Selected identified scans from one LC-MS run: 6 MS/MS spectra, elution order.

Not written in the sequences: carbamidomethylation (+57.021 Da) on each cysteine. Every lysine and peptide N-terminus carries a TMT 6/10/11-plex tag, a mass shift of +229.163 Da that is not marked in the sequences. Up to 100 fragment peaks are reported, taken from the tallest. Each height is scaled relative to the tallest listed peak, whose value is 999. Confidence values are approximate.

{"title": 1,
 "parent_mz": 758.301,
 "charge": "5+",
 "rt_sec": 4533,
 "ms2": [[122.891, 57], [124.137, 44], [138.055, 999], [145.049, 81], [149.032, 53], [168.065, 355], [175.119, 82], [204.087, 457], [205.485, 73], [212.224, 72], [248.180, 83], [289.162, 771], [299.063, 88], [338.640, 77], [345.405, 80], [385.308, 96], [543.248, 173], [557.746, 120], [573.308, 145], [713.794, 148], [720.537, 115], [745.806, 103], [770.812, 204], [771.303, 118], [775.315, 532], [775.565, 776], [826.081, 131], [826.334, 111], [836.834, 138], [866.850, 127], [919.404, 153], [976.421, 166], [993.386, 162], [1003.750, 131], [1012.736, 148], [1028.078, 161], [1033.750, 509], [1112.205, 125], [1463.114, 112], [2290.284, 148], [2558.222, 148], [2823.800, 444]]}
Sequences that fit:
  DVECGEGHFCHDN(+892.32)QTCCRDNR - 90%
Bond coverage: 6 of 20
Protein: Progranulin (GRN, P28799)
Measured neutral mass: 3786.469 Da
Annotation:
mz,ion
175.119,y1
289.162,y2
573.308,b3
919.404,b6
976.421,b7
836.834,b12++
138.055,HexNAc fragment
168.065,HexNAc-2H2O
204.087,HexNAc
775.315,Y1++++
826.081,Y2++++
775.565,Y1++++ isotope
826.334,Y2++++ isotope

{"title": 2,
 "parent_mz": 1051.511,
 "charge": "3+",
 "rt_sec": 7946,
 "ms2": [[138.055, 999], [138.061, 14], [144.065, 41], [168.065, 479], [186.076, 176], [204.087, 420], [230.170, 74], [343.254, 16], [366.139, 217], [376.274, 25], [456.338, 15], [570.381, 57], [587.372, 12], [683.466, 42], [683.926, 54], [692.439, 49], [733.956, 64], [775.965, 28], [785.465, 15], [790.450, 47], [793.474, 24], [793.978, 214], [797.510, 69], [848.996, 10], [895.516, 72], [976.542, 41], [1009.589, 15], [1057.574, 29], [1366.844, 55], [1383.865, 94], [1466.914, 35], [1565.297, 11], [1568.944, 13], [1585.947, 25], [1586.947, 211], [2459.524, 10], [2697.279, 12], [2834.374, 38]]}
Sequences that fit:
  LLNINPNK, glycosylated (about 1769 Da of glycan, composition uncertain) - 90%
Measured neutral mass: 3151.511 Da
Annotation:
mz,ion
376.274,y1
587.372,y3
343.254,b1
456.338,b2
570.381,b3
683.466,b4
797.510,b5
138.055,HexNAc fragment
144.065,HexNAc fragment
168.065,HexNAc-2H2O
186.076,HexNAc-H2O
204.087,HexNAc
366.139,HexHexNAc
692.439,Y0++
793.978,Y1++
895.516,Y2++
976.542,Y3++
1057.574,Y4++
1383.865,Y0
1586.947,Y1
230.170,tag ion

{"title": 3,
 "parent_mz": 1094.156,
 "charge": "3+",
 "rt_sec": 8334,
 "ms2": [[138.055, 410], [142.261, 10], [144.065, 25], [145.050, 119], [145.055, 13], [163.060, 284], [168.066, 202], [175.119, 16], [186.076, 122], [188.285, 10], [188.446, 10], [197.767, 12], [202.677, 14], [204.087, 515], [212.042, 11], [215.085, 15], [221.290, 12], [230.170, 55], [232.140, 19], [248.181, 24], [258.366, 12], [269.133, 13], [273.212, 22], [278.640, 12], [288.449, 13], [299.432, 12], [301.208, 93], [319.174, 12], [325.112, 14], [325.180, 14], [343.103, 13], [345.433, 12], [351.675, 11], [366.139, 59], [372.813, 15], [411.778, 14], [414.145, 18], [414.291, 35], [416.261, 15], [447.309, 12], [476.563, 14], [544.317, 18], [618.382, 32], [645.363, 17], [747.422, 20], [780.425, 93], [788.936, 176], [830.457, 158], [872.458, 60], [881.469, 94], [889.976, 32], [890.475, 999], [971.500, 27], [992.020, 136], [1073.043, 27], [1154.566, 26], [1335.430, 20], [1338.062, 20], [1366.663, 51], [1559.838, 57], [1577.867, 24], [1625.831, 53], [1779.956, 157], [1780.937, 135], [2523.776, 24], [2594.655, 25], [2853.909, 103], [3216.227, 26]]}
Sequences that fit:
  ALGFEN(+1702.58)ATQALGR via the M+1 peak - 90%
Bond coverage: 9 of 12
Protein: Galectin-3-binding protein (LGALS3BP, Q08380)
Measured neutral mass: 3279.446 Da (M+1 peak)
Annotation:
mz,ion
175.119,y1
232.140,y2
416.261,y4
544.317,y5
645.363,y6
301.208,b1
414.291,b2
618.382,b4
747.422,b5
273.212,a1
138.055,HexNAc fragment
144.065,HexNAc fragment
168.066,HexNAc-2H2O
186.076,HexNAc-H2O
204.087,HexNAc
366.139,HexHexNAc
788.936,Y0++
890.475,Y1++
992.020,Y2++
1073.043,Y3++
1779.956,Y1
230.170,tag ion

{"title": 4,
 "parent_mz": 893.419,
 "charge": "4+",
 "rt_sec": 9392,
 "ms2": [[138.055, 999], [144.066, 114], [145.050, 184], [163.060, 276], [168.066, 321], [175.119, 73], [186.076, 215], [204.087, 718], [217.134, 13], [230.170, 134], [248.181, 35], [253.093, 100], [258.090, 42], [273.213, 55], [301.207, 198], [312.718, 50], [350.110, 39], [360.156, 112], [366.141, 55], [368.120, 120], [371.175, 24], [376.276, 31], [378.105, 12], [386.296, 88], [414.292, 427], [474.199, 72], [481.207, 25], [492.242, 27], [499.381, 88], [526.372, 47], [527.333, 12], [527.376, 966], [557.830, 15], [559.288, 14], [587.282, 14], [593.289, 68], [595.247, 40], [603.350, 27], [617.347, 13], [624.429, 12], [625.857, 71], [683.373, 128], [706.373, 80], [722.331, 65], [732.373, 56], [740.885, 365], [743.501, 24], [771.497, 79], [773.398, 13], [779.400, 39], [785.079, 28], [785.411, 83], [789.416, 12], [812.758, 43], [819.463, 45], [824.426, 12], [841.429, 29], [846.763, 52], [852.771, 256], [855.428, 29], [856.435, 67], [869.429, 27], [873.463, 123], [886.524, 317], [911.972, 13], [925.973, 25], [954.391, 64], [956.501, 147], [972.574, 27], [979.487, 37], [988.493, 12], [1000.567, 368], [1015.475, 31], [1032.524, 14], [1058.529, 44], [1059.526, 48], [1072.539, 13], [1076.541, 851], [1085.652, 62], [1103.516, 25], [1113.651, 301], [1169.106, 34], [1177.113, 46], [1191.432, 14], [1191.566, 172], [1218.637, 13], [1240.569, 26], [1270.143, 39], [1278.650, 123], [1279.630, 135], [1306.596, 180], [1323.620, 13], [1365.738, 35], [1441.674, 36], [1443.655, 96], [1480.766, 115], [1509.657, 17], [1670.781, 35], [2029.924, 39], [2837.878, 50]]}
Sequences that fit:
  ALLPFDNLHDDPCLLTN(+1216.42)R via the M+1 peak - 90%
Bond coverage: 15 of 17
Measured neutral mass: 3569.647 Da (M+1 peak)
Annotation:
mz,ion
175.119,y1
873.463,y7
988.493,y8
1103.516,y9
1240.569,y10
301.207,b1
414.292,b2
527.376,b3
624.429,b4
771.497,b5
886.524,b6
1000.567,b7
1113.651,b8
625.857,b9++
1365.738,b10
683.373,b10++
1480.766,b11
740.885,b11++
789.416,b12++
869.429,b13++
925.973,b14++
856.435,y7-NH3
617.347,b9-NH3++
732.373,b11-NH3++
273.213,a1
386.296,a2
499.381,a3
743.501,a5
972.574,a7
1085.652,a8
138.055,HexNAc fragment
144.066,HexNAc fragment
168.066,HexNAc-2H2O
186.076,HexNAc-H2O
204.087,HexNAc
366.141,HexHexNAc
785.079,Y0+++
852.771,Y1+++
1177.113,Y0++
1278.650,Y1++
253.093,internal HD
258.090,internal PC
360.156,internal PFD
368.120,internal HDD
371.175,internal PCL
474.199,internal PFDN
481.207,internal LHDD
587.282,internal PFDNL
230.170,tag ion
785.411,Y0+++ isotope

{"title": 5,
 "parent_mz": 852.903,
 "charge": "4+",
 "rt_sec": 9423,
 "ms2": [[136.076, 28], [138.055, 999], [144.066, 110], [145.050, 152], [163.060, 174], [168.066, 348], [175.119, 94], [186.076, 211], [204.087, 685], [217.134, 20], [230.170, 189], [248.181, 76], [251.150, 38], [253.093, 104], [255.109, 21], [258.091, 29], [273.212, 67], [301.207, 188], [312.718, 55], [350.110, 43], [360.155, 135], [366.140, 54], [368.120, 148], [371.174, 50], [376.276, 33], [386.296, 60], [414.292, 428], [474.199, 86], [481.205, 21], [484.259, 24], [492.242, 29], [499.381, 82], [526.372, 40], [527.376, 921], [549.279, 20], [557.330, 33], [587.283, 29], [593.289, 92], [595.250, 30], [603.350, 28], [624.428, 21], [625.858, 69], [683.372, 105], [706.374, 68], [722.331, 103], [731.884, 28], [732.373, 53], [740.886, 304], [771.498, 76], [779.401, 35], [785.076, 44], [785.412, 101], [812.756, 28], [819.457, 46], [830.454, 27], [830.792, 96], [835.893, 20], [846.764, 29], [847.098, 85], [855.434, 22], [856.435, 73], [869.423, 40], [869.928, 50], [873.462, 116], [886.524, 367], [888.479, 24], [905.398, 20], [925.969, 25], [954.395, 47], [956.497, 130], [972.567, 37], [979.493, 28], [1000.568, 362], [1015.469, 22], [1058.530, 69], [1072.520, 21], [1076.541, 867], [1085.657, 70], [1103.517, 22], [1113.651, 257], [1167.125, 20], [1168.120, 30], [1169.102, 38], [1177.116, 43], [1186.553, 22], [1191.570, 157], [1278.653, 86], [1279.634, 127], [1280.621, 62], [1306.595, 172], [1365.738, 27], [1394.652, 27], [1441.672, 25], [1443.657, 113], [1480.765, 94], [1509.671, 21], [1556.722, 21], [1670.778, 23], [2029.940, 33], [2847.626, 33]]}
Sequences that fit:
  ALLPFDNLHDDPCLLTN(+1054.37)R via the M+1 peak - 90%
Bond coverage: 14 of 17
Measured neutral mass: 3407.583 Da (M+1 peak)
Annotation:
mz,ion
175.119,y1
873.462,y7
1103.517,y9
301.207,b1
414.292,b2
527.376,b3
624.428,b4
771.498,b5
886.524,b6
1000.568,b7
1113.651,b8
625.858,b9++
1365.738,b10
683.372,b10++
1480.765,b11
740.886,b11++
869.423,b13++
925.969,b14++
856.435,y7-NH3
731.884,b11-H2O++
732.373,b11-NH3++
273.212,a1
386.296,a2
499.381,a3
972.567,a7
1085.657,a8
138.055,HexNAc fragment
144.066,HexNAc fragment
168.066,HexNAc-2H2O
186.076,HexNAc-H2O
204.087,HexNAc
366.140,HexHexNAc
785.076,Y0+++
1177.116,Y0++
1278.653,Y1++
251.150,internal LH
253.093,internal HD
258.091,internal PC
360.155,internal PFD
368.120,internal HDD
371.174,internal PCL
474.199,internal PFDN
481.205,internal LHDD
484.259,internal PCLL
587.283,internal PFDNL
230.170,tag ion
785.412,Y0+++ isotope
869.928,b13++ isotope

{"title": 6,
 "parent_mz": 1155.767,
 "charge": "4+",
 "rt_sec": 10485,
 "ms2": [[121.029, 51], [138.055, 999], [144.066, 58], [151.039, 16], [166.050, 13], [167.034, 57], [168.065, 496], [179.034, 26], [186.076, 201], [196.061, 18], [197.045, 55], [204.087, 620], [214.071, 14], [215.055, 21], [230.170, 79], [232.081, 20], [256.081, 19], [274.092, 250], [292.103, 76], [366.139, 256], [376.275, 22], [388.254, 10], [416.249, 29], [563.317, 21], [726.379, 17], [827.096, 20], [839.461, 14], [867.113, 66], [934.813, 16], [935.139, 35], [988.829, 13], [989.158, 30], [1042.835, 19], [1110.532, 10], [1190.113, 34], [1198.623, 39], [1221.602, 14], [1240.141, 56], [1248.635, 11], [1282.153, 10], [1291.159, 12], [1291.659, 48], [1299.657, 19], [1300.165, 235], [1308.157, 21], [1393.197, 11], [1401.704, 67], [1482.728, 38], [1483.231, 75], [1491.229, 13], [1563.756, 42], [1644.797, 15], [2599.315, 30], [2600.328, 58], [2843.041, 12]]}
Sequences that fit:
  WFYIASAFRNEEYNK plus an N-glycan near 2223 Da; its composition is open, taking the precursor as the M+1 isotope peak - 90%
Measured neutral mass: 4619.039 Da
Annotation:
mz,ion
376.275,y1
416.249,b1
563.317,b2
726.379,b3
839.461,b4
388.254,a1
138.055,HexNAc fragment
144.066,HexNAc fragment
168.065,HexNAc-2H2O
186.076,HexNAc-H2O
204.087,HexNAc
366.139,HexHexNAc
867.113,Y1+++
934.813,Y2+++
988.829,Y3+++
1042.835,Y4+++
1198.623,Y0++
1300.165,Y1++
1401.704,Y2++
1482.728,Y3++
1563.756,Y4++
2599.315,Y1
230.170,tag ion
935.139,Y2+++ isotope
989.158,Y3+++ isotope
1483.231,Y3++ isotope
2600.328,Y1 isotope

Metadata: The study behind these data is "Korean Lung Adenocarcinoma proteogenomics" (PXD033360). Organism of origin: Homo sapiens. Conditions of this sample: material: lung tissue; clinical group: never-smoker lung adenocarcinoma without EGFR or ALK alteration; extract: tryptic peptides, high-pH reversed-phase fraction, global proteome; fraction: 20. The enzyme used for digestion was trypsin. The fragmentation method was HCD, and the measurements were made on Q Exactive.